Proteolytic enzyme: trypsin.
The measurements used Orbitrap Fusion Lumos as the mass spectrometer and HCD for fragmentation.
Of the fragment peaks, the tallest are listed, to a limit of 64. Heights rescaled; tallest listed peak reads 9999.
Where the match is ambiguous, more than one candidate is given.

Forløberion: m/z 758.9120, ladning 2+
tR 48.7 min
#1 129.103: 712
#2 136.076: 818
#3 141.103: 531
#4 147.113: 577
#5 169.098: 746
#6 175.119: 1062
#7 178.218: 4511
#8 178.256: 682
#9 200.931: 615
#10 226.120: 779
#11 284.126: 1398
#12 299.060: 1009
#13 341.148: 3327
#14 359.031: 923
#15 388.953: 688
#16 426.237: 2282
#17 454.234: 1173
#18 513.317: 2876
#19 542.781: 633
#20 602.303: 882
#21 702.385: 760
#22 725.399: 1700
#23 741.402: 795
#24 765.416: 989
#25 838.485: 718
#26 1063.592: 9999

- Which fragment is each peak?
  175.119 [y1] | 513.317 [y5] | 725.399 [y7] | 838.485 [y8] | 1063.592 [y10] | 169.098 [b2] | 284.126 [b3] | 341.148 [b4] | 454.234 [b5] | 141.103 [a2] | 426.237 [a5] | 226.120 [PQ internal]

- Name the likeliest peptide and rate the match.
  PADGIPQLPDGPLAR
Posterior probability: 99%